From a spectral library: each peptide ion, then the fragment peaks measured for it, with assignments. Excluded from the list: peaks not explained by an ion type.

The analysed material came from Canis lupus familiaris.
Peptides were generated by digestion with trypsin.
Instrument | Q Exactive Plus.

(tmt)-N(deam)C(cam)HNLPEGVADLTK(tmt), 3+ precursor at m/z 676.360
102.055  7% [imm. E]
110.072  58% [imm. H]
133.043  12% [imm. C(cam)]
230.170  100% [cleaved tag]
284.123  16% [internal PEG]
321.649  9% [b3++]
345.196  6% [b1]
376.276  56% [y1]
378.669  44% [b4++]
435.208  14% [b5++]
477.323  20% [y2]
590.407  10% [y3]
705.433  8% [y4]
756.322  14% [b4]
776.470  17% [y5]
869.409  13% [b5]
1158.651  7% [y9]
ID confidence: 0.98

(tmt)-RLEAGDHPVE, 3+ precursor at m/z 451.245
102.055  2% [imm. E]
110.072  43% [imm. H]
148.061  2% [y1]
169.134  30% [internal PV-CO]
197.128  10% [internal PV]
230.170  22% [cleaved tag]
247.129  5% [y2]
314.702  3% [b3++]
344.182  4% [y3]
436.246  100% [b6++]
482.329  2% [b2-NH3]
495.771  5% [b7-H2O++]
496.265  3% [b7-NH3++]
504.775  30% [b7++]
611.371  3% [b3-NH3]
854.450  3% [b6-NH3]
871.484  6% [b6]
ID confidence: 0.99

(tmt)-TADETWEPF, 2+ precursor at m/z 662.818
102.055  10% [imm. E]
120.081  26% [imm. F]
159.092  46% [imm. W]
166.086  13% [y1]
230.170  32% [cleaved tag]
263.139  100% [y2]
303.223  3% [a1]
331.218  9% [b1]
402.254  6% [b2]
517.282  30% [b3]
618.327  4% [a4]
646.324  22% [b4]
719.378  8% [a5]
729.361  12% [b5-H2O]
747.372  32% [b5]
905.454  11% [a6]
933.446  16% [b6]
1034.503  7% [a7]
1062.493  18% [b7]
ID confidence: 0.99

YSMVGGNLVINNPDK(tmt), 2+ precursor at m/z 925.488
104.053  46% [imm. M]
136.075  33% [imm. Y]
223.106  8% [a2]
229.093  14% [internal NN]
230.170  86% [cleaved tag]
233.091  11% [b2-H2O]
251.103  19% [b2]
342.176  14% [internal INN]
364.131  29% [b3-H2O]
376.275  100% [y1]
382.142  9% [b3]
441.244  10% [internal VINN]
491.303  7% [y2]
588.354  93% [y3]
702.399  29% [y4]
816.443  45% [y5]
929.524  49% [y6]
1028.590  25% [y7]
1369.744  15% [y11]
ID confidence: 0.99